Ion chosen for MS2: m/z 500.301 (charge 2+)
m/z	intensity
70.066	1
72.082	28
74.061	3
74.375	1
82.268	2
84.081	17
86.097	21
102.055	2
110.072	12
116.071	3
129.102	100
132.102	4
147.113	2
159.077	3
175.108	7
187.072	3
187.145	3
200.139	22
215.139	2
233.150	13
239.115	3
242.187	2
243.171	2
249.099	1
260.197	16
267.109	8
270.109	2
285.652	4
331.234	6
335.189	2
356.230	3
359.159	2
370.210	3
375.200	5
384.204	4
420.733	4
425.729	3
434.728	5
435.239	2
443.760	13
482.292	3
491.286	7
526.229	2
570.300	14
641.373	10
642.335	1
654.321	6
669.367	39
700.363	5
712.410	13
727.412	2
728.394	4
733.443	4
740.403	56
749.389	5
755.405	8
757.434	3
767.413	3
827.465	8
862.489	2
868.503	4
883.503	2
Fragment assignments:
* 132.102 = y(1) +L
* 260.197 = y(2) +K
* 331.234 = y(3) +A
* 570.300 = b(5)
* 285.652 = b(5)^2
* 669.367 = b(6) +V
* 335.189 = b(6)^2
* 740.403 = b(7) +A
* 868.503 = b(8) +K
* 242.187 = y(2)-H2O
* 243.171 = y(2)-NH3
* 641.373 = a(6)
* 712.410 = a(7)
* 72.082 = imm(V)
* 84.081 = imm(K-NH3)
* 86.097 = imm(L/I)
Candidate: DLRGQVAKL
Match confidence: 0.75
Observed mass: 998.587 Da

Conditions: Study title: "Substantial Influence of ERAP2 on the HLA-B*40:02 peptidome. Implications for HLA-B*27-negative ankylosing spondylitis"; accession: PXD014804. The sample was taken from Homo sapiens. Sample conditions: strain: HMy2.C1R transfected with HLA-B*40:02; material: B lymphoblastoid cells; extract: HLA class I-bound peptides (W6/32 immunoaffinity, acid elution). The samples were not digested with a protease. Which instrument and fragmentation? Q Exactive and HCD.